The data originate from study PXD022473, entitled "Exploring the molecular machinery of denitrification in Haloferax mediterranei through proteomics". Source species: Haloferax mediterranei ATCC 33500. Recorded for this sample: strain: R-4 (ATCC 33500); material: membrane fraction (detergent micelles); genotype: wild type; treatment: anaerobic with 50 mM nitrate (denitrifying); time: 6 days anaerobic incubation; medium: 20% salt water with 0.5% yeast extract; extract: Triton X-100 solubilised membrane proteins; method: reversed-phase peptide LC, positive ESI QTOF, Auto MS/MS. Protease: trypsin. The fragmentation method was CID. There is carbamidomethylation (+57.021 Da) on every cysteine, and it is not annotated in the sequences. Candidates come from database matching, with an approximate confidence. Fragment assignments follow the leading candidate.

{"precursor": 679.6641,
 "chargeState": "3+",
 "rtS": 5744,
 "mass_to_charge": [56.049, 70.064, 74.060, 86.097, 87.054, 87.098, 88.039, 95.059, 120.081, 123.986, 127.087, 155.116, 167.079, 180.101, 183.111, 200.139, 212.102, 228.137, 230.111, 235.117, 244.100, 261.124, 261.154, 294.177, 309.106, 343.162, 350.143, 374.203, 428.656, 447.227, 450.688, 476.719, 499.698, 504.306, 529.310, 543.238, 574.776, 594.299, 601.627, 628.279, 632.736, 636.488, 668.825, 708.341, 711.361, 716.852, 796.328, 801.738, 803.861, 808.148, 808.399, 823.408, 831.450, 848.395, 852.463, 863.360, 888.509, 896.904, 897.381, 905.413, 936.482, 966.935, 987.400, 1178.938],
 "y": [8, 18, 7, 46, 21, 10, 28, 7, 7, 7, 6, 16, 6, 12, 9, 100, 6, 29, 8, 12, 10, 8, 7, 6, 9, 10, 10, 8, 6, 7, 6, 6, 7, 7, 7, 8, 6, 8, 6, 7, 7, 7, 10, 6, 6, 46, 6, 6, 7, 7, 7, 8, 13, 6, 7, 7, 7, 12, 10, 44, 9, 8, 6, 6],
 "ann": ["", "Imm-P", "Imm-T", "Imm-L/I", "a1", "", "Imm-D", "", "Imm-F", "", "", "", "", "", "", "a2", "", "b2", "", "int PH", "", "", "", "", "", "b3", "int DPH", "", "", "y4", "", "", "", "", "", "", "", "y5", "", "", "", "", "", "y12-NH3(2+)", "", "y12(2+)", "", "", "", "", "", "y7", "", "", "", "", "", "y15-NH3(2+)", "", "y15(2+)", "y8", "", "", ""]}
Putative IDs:
* NLDFDPHDFLTQFNTGR (confidence 90%)
Modified residues: none | Calculated mass: 2035.9388 Da | Precursor mass error: +15.5 ppm | Explained intensity: 56% | Bond coverage: 7 of 16 | Protein match: Copper-containing nitrite reductase (sufI, I3R1X4) | Observed mass: 2035.970 Da | Order taken from the database: N1-L2, F4-D5, P6-F9, T11-Q12, N14-R17